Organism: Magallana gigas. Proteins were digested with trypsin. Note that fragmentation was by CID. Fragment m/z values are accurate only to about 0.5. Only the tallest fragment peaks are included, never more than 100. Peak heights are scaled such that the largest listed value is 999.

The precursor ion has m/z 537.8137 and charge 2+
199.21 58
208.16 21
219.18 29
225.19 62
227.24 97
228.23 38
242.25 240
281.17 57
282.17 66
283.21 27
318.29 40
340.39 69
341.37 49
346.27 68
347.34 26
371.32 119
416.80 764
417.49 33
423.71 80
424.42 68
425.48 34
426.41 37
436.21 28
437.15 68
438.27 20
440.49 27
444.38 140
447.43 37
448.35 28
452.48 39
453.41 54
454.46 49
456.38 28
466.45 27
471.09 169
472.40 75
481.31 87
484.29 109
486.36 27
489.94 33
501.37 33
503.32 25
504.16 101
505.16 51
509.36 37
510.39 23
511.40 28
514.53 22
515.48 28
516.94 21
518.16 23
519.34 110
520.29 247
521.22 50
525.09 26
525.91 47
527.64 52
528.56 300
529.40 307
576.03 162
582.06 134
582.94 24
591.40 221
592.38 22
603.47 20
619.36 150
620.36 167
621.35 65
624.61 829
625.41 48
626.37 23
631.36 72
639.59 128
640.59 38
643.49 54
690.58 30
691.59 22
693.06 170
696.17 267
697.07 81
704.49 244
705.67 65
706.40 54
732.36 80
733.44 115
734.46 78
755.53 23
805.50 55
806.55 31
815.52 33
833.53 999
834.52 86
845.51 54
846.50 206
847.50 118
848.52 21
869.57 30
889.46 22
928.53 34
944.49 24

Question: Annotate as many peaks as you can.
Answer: y4 444.38 | y5 +F 591.40 | y6 +I 704.49 | y7 +E 833.53 | y8²⁺ +Q 481.31 | b3 +LQE 371.32 | b4 +I 484.29 | b5 +F 631.36 | b8 +PSI 928.53 | b2-NH3 225.19 | b2 or y2-H2O 242.25 | y5 iso1 592.38 | y6 iso1 705.67 | y7 iso1 834.52

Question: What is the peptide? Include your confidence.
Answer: LQEIFPSIK
Confidence in the match: 0.99

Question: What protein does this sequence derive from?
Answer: Coatomer subunit beta (A0A8W8JHC3), residues 482 to 490 (not unique: other genes encoding it, 3).

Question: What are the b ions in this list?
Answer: b3, b4, b5 and b8.